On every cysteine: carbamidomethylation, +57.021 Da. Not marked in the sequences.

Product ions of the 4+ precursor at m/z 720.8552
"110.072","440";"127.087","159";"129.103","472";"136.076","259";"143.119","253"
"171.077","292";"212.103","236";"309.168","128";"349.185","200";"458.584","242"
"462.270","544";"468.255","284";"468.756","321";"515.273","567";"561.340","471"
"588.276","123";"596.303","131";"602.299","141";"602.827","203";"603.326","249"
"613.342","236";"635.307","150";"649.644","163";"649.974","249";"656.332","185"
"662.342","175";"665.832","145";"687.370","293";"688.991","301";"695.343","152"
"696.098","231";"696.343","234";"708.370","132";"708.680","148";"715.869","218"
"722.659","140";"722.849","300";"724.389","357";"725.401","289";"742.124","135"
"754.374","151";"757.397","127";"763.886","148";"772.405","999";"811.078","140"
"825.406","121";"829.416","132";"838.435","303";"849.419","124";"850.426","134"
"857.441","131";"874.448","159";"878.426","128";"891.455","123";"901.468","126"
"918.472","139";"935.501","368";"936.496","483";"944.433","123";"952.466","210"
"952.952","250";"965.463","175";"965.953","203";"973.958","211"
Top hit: HK[Carbamyl]TDLNHENLKGGDDLDPNYVLSSR [25%]; else HKTDLNHENLK[Carbamyl]GGDDLDPNYVLSSR [5%]
Observed mass: 2879.392 Da
Marked peaks for the first candidate: 349.185 -> y3, 462.270 -> y4, 561.340 -> y5, 935.501 -> y8, 468.255 -> y8^2, 309.168 -> b2, 715.869 -> b12^2, 918.472 -> y8-NH3, 110.072 -> Imm-H, 136.076 -> Imm-Y, 468.756 -> y8^2 13C

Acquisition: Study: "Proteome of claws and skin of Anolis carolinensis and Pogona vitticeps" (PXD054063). Organisms in this study: Anolis carolinensis and Pogona vitticeps. Tissue lysed in urea/thiourea/CHAPSO/DTT at 70 °C, homogenized, reduced, alkylated, SP3 bead cleanup, trypsin/LysC digestion, SPE; nano-LC Ultimate 3000 with Orbitrap Exploris 480 and FAIMS. Recorded for this sample: material: back skin. Digested with trypsin. MS instrument: Orbitrap Exploris 480 | fragmentation: HCD.